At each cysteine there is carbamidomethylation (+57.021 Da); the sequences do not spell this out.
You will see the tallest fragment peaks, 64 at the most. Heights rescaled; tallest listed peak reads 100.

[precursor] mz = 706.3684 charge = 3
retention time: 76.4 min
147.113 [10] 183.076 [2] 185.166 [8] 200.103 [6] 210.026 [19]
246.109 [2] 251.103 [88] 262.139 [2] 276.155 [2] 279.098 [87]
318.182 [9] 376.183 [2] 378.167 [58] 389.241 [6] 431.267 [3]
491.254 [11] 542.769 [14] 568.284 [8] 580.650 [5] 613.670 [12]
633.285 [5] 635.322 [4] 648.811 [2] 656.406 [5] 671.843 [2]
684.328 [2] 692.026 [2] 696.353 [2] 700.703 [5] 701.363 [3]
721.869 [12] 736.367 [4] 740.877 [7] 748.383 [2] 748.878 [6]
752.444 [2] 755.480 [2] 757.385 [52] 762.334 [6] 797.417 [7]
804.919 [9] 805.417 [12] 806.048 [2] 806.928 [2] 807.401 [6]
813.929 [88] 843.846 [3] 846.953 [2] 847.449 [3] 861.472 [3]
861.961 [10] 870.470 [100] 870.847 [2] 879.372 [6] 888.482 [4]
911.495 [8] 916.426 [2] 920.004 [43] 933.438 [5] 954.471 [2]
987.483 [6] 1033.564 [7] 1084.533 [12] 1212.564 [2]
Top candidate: DYVILATRTPPKEEQNDK 0.99
Elemental formula: C92H149N25O32
Monoisotopic mass: 2116.0800 Da
Cleavages seen: 12 of 17
Protein match: Protein odr-4 homolog (Odr4, Q4PJX1)
Location: 39-56
Precursor neutral mass: 2116.083 Da
Order not fixed by the main ion series: D1-Y2, T7-T9, P11-K12, E14-Q15
Interpreted peaks: y1 at 147.113, y2 at 262.139, y3 at 376.183, y5 at 633.285, y6 at 762.334, y8 at 987.483, y9 at 1084.533, y9^2+ at 542.769, y12^2+ at 721.869, y13^2+ at 757.385, y14^2+ at 813.929, y15^2+ at 870.470, y15^3+ at 580.650, y16^2+ at 920.004, y16^3+ at 613.670, b2 at 279.098, b3 at 378.167, b4 at 491.254, b9 at 1033.564, y13-H2O^2+ at 748.383, y13-NH3^2+ at 748.878, y14-H2O^2+ at 804.919, y14-NH3^2+ at 805.417, y15-H2O^2+ at 861.472, y15-NH3^2+ at 861.961, y16-NH3^2+ at 911.495, a2 at 251.103, parent-NH3^3+ at 700.703

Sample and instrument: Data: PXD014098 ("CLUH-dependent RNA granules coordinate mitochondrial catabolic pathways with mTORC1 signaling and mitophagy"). Sampled organism(s): Mus musculus. Sample details: material: primary hepatocytes; genotype: liver-specific Cluh knockout. Proteins were proteolysed with trypsin. Instrument: Q Exactive (fragmentation by HCD).